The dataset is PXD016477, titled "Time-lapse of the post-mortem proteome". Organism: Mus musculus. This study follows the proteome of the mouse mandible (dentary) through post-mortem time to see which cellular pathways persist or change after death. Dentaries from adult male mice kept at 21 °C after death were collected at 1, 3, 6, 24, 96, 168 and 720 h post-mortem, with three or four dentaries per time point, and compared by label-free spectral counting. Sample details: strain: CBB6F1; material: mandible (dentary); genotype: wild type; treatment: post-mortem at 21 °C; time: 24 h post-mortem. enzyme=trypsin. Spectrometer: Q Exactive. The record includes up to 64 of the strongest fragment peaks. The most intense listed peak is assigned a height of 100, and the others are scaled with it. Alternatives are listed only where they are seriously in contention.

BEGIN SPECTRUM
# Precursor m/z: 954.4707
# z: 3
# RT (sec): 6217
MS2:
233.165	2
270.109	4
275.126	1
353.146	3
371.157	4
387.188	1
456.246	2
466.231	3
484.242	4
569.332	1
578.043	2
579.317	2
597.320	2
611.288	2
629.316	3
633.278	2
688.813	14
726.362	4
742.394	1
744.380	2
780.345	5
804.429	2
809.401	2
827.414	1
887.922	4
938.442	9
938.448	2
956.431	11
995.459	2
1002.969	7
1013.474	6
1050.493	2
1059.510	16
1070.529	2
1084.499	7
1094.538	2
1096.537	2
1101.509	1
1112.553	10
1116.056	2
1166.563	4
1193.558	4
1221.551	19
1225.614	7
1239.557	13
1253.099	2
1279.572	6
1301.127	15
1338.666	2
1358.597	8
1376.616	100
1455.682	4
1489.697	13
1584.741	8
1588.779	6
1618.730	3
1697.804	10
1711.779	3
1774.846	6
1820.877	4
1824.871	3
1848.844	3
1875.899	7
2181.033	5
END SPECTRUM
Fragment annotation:
633.278  y5
780.345  y6
1279.572  y10
1376.616  y11
688.813  y11^2
1489.697  y12
1588.779  y13
1774.846  y15
887.922  y15^2
1875.899  y16
938.442  y16^2
1002.969  y17^2
1059.510  y18^2
1116.056  y19^2
1166.563  y20^2
1301.127  y23^2
744.380  b7
275.126  y2-H2O
1358.597  y11-H2O
1050.493  y18-H2O^2
233.165  a2
270.109  int PGD
371.157  int PGDT
387.188  int GDTI
484.242  int PGDTI
Best hit: IFPGDTILETGEVIPPMRDFPDQHH
Confidence: almost certain
Close rivals: -
Mods: none
Monoisotopic mass: 2860.3854 Da
Precursor error: +1.7 ppm
Explained intensity: 59%
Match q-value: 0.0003
Protein: NADH dehydrogenase [ubiquinone] 1 beta subcomplex subunit 6 (Ndufb6, Q3UIU2)
Location: 104-128